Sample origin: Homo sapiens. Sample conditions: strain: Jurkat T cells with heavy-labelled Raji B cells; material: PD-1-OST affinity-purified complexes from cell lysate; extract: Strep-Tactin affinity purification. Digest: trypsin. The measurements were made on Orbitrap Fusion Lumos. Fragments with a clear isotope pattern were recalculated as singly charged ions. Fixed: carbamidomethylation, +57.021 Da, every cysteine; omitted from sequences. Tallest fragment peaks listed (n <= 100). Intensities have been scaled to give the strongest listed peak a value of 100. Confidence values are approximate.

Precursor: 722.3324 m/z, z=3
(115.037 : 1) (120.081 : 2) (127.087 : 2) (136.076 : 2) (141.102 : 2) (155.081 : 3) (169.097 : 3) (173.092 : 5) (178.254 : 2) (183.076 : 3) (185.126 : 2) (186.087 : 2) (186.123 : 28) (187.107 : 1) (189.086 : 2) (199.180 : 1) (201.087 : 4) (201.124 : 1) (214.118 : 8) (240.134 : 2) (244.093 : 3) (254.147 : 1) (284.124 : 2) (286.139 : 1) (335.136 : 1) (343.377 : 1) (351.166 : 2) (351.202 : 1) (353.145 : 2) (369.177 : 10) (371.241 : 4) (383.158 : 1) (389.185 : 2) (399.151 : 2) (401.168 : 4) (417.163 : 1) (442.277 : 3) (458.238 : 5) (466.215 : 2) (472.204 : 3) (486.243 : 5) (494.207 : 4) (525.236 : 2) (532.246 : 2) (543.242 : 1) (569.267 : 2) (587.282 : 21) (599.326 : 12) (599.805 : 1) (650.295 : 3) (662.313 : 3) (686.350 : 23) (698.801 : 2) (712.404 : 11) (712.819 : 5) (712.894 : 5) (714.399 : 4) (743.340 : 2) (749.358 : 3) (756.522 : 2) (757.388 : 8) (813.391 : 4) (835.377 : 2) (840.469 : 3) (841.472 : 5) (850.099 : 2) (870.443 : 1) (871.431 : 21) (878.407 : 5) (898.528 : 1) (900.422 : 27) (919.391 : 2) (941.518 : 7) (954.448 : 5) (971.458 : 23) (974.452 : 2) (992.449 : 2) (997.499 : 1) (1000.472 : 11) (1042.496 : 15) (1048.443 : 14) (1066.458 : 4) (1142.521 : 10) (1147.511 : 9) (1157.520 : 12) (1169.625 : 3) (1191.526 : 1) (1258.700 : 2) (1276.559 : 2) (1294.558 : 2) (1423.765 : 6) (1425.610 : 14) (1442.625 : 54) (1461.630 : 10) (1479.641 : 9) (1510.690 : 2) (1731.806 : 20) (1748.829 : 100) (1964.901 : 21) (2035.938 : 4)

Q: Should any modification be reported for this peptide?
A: Affirmative: a heavy SILAC label on R6 and a heavy SILAC label on R18.

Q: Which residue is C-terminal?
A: R, that is, arginine.

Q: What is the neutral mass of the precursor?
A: Mass (neutral) 2163.975 Da, computed as (m/z − 1.00728) × 3.

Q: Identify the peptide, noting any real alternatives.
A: EATDPR[+10.0083]PCEVENAVESWR[+10.0083] [confident, 99%]

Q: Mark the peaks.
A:
1748.829  y14
686.350  y5
871.431  y7
587.282  y4
1964.901  y16
1731.806  y14-17
1048.443  b9-18
1000.472  y8
1461.630  b13-18
1147.511  b10-18
1479.641  b13
757.388  y6
458.238  y3
173.092  a2
1066.458  b9
201.087  b2
2035.938  y17
650.295  internal PR[+10.0083]PCE
183.076  b2-18
662.313  b6-18
244.093  internal EN
472.204  internal EVEN
1276.559  b11-18
569.267  y4-18
399.151  b4-18
743.340  y12(2+)
284.124  b3-18
974.452  y16-17(2+)
186.087  internal NA
1294.558  b11
185.126  y1
919.391  b8-18
417.163  b4